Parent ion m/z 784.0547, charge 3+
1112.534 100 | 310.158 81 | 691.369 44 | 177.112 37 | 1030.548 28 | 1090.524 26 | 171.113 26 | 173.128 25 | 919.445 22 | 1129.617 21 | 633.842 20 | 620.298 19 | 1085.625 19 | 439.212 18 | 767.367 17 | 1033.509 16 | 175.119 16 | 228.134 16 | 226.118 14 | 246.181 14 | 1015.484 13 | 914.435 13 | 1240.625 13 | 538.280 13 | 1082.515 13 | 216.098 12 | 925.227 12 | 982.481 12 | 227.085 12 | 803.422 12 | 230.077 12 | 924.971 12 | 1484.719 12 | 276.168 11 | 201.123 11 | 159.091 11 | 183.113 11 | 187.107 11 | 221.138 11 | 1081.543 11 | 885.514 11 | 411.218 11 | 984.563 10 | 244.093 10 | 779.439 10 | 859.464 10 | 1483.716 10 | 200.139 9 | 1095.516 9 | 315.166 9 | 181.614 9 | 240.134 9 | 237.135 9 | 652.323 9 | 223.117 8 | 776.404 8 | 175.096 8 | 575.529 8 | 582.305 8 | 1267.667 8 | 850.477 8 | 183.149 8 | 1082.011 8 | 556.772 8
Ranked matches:
* AVDNLK[Biotin]NEKPTFFNTETR | 90%
Modifications: biotinylation on K6; Chemical formula: C103H160N28O33S; Theoretical neutral mass: 2349.1423 Da; Precursor mass error: -0.0 ppm; Explained intensity: 33%; Bond coverage: 11 of 17; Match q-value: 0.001; Residues the ladder does not order: A1-V2, D3-L5, N7-E8, N14-E16
Peaks accounted for: [(171.11, "b2"), (175.12, "y1"), (276.17, "y2"), (556.77, "y9^2"), (582.31, "internal NLK[Biotin]"), (620.30, "y5"), (767.37, "y6"), (914.44, "y7"), (919.45, "y13^2"), (1015.48, "y8"), (1082.01, "y16-NH3^2"), (1082.52, "y16-NH3^2+i"), (1090.52, "y16^2"), (1095.52, "y9-NH3"), (1112.53, "y9"), (1240.63, "y10"), (1483.72, "y12"), (1484.72, "y12+i")]

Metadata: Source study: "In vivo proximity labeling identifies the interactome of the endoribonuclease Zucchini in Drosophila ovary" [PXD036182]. In terms of species, the sample is from Drosophila melanogaster. Ovaries lysed in SDS, acetone precipitated, urea denatured, reduced, alkylated, trypsin digested; biotinylated peptides enriched on streptavidin beads and eluted with acetonitrile/TFA; label-free LC-MS/MS on Orbitrap Eclipse. Experimental condition: material: ovary; genotype: transgenic Zucchini-TurboID; treatment: bait: Zucchini-TurboID; extract: streptavidin-enriched biotinylated peptides. Protein digestion was performed with trypsin. Peptides were fragmented with HCD and the spectra were recorded on Orbitrap Eclipse.